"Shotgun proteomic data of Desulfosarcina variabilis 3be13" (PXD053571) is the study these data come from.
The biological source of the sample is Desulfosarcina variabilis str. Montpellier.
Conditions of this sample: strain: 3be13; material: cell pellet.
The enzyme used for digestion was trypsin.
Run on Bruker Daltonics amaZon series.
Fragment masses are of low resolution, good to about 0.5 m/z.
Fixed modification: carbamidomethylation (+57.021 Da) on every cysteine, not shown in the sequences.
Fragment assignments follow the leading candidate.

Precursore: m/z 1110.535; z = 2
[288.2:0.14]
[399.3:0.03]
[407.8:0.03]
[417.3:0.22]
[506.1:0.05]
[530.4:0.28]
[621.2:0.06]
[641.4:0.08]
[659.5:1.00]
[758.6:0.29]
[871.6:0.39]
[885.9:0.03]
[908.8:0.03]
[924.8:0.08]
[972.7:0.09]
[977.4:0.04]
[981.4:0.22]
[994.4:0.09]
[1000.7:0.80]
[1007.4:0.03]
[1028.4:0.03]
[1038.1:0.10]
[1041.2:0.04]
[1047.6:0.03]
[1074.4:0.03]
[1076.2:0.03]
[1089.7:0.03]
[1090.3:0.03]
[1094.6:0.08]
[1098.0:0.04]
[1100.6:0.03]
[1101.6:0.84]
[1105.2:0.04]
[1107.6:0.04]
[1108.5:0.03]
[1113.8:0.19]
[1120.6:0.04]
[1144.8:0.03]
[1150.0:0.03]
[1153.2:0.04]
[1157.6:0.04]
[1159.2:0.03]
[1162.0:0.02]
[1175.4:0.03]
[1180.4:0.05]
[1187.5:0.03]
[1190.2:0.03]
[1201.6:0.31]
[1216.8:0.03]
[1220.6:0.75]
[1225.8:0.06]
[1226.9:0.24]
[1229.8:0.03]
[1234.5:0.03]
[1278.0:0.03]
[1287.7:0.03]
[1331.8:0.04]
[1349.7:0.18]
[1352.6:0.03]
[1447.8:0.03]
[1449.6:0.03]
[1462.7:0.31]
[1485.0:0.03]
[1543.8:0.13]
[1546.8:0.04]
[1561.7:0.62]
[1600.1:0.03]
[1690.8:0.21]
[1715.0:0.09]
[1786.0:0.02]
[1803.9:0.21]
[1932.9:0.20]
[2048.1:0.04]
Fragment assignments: 288.2 (y(2)), 399.3 (y(3)-H2O), 417.3 (y(3)), 506.1 (b(4)), 530.4 (y(4)), 621.2 (b(5)), 641.4 (y(5)-H2O), 659.5 (y(5)), 758.6 (y(6)), 871.6 (y(7)), 994.4 (b(8)), 1000.7 (y(8)), 1101.6 (p-H2O 2+), 1113.8 (y(9)), 1220.6 (b(10)), 1226.9 (y(10)), 1349.7 (b(11)), 1462.7 (b(12)), 1485.0 (y(12)), 1543.8 (b(13)-H2O), 1561.7 (b(13)), 1690.8 (b(14)), 1715.0 (y(14)), 1786.0 (b(15)-H2O), 1803.9 (b(15)), 1932.9 (b(16))
Potential peptides: {"CDMVDDEELIELVELELR": "high, 99%"}
Modifications: only the fixed ones | Calculated mass: 2219.0338 Da | Bonds covered: 12 of 17 | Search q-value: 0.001